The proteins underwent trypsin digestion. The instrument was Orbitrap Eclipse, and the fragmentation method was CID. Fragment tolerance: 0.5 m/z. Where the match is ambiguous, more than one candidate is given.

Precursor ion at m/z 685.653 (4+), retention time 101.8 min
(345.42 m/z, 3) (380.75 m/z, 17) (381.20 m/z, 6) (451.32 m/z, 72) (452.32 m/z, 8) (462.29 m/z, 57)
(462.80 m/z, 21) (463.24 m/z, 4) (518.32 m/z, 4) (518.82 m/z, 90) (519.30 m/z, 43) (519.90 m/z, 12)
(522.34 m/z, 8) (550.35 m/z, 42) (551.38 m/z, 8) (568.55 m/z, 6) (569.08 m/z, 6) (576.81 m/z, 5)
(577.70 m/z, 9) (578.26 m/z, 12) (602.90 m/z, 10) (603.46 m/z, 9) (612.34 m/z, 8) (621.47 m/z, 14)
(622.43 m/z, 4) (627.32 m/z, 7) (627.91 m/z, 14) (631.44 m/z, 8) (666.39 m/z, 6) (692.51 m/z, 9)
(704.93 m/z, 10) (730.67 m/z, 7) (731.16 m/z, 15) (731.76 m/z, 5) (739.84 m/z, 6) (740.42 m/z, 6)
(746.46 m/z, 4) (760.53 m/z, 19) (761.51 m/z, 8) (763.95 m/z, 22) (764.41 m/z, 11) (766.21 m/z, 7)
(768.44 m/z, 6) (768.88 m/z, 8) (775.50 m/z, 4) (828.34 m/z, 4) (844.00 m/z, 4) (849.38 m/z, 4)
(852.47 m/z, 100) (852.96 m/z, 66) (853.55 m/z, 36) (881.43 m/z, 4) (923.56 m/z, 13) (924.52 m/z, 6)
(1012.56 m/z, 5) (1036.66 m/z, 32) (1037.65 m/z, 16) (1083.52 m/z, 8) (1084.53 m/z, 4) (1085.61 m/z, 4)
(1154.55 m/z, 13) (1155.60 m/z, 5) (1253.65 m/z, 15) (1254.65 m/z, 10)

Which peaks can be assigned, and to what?
- 451.32: y1 +K(+304.21)
- 550.35: y2 +V
- 621.47: y3 +A
- 692.51: y4 +A
- 666.39: y11^2
- 768.44: y13^2 +GF
- 852.47: y15^2 +PA
- 760.53: b5
- 380.75: b5^2
- 923.56: b6 +Y
- 462.29: b6^2
- 1036.66: b7 +L
- 518.82: b7^2
- 602.90: b9^2 +PA
- 631.44: b10^2 +G
- 704.93: b11^2 +F
- 603.46: y3-H2O
- 731.16: y12-H2O^2
- 452.32: y1 M+1
- 551.38: y2 M+1
- 622.43: y3 M+1
- 761.51: b5 M+1
- 924.52: b6 M+1
- 1037.65: b7 M+1

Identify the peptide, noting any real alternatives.
(+304.21)-SALIAYLPAGFPTVDGGIAAVK(+304.21), probability 99%

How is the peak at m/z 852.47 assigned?
What appears at m/z 852.47 is y15^2, namely the last 15 residues (PAGFPTVDGGIAAVK), charge 2+.